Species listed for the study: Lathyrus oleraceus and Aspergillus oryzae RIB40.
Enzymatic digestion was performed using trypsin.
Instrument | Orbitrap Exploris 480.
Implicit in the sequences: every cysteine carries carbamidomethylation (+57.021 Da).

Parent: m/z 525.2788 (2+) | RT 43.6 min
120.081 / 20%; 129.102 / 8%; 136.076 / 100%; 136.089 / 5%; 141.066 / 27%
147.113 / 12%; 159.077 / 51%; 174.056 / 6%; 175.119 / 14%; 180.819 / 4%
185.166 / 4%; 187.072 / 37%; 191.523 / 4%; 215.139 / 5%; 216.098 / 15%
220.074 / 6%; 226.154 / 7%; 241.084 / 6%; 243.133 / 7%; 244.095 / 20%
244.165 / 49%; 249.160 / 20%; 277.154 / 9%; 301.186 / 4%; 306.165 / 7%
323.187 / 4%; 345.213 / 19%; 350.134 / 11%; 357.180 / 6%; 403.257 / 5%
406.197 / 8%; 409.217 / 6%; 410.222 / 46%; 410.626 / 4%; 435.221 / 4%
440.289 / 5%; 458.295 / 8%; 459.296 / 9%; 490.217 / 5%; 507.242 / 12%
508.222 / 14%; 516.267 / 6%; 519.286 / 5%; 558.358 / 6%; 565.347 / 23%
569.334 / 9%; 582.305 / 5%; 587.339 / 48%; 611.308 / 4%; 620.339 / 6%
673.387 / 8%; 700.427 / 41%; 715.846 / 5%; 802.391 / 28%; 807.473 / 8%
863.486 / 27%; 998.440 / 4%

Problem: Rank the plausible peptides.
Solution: GEYLEITPK
ID confidence: 99%

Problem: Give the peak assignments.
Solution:
- y1 +K, 147.11
- y2 +P, 244.17
- y3 +T, 345.21
- y4 +I, 458.30
- y5 +E, 587.34
- y6 +L, 700.43
- y7 +Y, 863.49
- b2 +GE, 187.07
- b3 +Y, 350.13
- y1-H2O, 129.10
- y2-H2O, 226.15
- y4-H2O, 440.29
- y5-H2O, 569.33
- a2, 159.08
- internal IT, 215.14
- internal LE, 243.13
- internal YL-CO, 249.16
- internal YL, 277.15
- internal EYL, 406.20
- immonium Y, 136.08

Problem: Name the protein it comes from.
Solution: DNA, SC003 (AO090003000239, Q2ULW8, Aspergillus oryzae), residues 202 to 210.

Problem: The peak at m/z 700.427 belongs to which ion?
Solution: At m/z 700.427 the ion is y6, which denotes the last 6 residues (LEITPK), charge 1+.